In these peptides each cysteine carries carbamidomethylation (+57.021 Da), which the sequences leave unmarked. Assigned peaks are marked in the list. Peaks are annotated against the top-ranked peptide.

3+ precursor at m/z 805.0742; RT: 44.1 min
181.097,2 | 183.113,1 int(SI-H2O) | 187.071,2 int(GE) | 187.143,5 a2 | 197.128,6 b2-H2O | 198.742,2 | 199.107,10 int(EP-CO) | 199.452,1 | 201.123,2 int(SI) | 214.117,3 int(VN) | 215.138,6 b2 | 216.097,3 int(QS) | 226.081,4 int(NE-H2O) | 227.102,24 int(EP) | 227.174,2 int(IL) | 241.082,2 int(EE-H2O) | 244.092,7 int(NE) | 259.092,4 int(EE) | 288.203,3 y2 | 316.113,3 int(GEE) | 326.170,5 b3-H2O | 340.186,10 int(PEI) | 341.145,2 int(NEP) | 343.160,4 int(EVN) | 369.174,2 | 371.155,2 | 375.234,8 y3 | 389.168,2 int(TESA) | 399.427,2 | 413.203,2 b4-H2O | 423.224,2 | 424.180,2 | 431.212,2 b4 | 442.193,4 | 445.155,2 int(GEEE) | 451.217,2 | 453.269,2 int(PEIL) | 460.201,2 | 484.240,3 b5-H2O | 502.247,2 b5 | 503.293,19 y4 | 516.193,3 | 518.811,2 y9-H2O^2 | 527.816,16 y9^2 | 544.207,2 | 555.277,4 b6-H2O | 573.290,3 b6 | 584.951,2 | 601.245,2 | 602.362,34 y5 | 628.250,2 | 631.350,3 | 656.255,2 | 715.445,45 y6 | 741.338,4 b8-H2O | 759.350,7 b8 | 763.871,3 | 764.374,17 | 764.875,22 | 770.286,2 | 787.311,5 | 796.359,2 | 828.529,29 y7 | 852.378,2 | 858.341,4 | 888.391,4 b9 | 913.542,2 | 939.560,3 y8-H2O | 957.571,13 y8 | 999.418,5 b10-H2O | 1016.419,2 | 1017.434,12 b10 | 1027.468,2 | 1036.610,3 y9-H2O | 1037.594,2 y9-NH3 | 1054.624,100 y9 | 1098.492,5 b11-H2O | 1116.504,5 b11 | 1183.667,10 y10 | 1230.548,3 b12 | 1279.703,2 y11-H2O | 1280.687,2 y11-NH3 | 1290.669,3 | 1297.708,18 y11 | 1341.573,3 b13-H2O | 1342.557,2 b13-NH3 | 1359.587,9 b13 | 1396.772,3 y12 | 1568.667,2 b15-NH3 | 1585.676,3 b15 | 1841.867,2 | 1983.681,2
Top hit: LTESAAGEEEVNEPEILVQSIR
Confidence in the match: 0.99
Alternatives: none
Elemental formula: C102H169N27O40; Precursor mass error: -0.5 ppm; Bonds covered: 17 of 21; Protein's organism: Chaetomium thermophilum; Residues the ladder does not order: L1-T2, E3-S4, G7-E8, I21-R22

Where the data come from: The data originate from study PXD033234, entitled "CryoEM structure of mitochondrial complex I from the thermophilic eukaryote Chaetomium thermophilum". Biological source: Thermochaetoides thermophila. Proteolysis was carried out with trypsin. Acquisition: HCD on Orbitrap Fusion Lumos.